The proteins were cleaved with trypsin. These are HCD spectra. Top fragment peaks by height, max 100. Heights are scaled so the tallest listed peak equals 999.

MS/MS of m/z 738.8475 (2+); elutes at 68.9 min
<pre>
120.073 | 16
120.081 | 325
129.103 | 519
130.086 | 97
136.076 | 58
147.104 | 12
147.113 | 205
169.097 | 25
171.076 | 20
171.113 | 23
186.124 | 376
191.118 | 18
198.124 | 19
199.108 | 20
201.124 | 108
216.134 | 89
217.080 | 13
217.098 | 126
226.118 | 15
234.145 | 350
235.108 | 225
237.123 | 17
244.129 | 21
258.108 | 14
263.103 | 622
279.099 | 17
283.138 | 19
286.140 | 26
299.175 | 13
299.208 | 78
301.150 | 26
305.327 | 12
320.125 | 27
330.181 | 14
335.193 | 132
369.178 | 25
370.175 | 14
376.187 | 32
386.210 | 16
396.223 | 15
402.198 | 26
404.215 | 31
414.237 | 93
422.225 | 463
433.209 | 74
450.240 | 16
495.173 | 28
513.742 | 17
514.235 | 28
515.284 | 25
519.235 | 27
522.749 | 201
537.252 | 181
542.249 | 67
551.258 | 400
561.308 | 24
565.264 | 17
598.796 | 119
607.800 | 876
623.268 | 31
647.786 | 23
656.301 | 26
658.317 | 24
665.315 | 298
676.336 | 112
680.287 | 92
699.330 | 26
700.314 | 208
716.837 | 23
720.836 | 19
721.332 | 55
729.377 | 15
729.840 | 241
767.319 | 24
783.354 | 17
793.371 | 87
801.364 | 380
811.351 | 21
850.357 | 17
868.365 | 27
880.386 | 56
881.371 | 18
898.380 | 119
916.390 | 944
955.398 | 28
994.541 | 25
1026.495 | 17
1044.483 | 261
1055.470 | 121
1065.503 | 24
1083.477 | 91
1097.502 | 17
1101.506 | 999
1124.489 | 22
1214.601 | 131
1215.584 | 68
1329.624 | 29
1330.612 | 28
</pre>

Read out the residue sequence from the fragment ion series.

The neutral mass calculated from the precursor m/z 738.8475 and charge 2+ is 1475.680 Da.

The y ions, taken from the C-terminus, build up from water plus a proton (19.018):
y1 147.113: +128.095 = K
y2 234.145: +87.032 = S
y3 335.193: +101.048 = T
y4 422.225: +87.032 = S
y5 537.252: +115.027 = D
y6 700.314: +163.062 = Y
y7 801.364: +101.050 = T
y8 916.390: +115.026 = D
y9 1044.483: +128.093 = K
y10 1101.506: +57.023 = G
y11 1214.601: +113.095 = L/I
y12 1329.624: +115.023 = D
Spacing between the final y ion and MH+: 147.06 = F

Reading from the N-terminal end, the b series starts at a proton (1.007):
b2 263.103: +262.096 = possibly D + F, or M + M (order not shown)
b3 376.187: +113.084 = L/I
b4 433.209: +57.022 = G
b5 561.308: +128.099 = K
b6 676.336: +115.028 = D
b ion 1055.470: +379.134 = an unresolved gap

This spectrum was matched to FDIGKDTYDSTSK, which has a computed mass of 1475.678 Da. The masses do not tell L from I, so that choice is not read from the ladders.

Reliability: 99%
Identified fragments: 147.11 -> y1; 234.15 -> y2; 335.19 -> y3; 422.23 -> y4; 537.25 -> y5; 700.31 -> y6; 801.36 -> y7; 916.39 -> y8; 1044.48 -> y9; 522.75 -> y9^2; 1101.51 -> y10; 551.26 -> y10^2; 1214.60 -> y11; 607.80 -> y11^2; 1329.62 -> y12; 665.32 -> y12^2; 263.10 -> b2; 376.19 -> b3; 433.21 -> b4; 561.31 -> b5; 676.34 -> b6; 1055.47 -> b9; 129.10 -> y1-H2O; 130.09 -> y1-NH3; 216.13 -> y2-H2O; 404.22 -> y4-H2O; 783.35 -> y7-H2O; 898.38 -> y8-H2O; 513.74 -> y9-H2O^2; 514.24 -> y9-NH3^2; 542.25 -> y10-H2O^2; 598.80 -> y11-H2O^2; 656.30 -> y12-H2O^2; 658.32 -> b6-H2O; 1124.49 -> b10-H2O; 235.11 -> a2; 729.84 -> precursor-H2O^2; 171.11 -> IG internal; 186.12 -> GK internal; 244.13 -> KD internal; 279.10 -> YD internal; 286.14 -> DIG internal; 299.21 -> IGK internal; 301.15 -> GKD internal; 402.20 -> GKDT internal; 414.24 -> DIGK internal; 495.17 -> DTYD internal; 120.08 -> Imm-F; 136.08 -> Imm-Y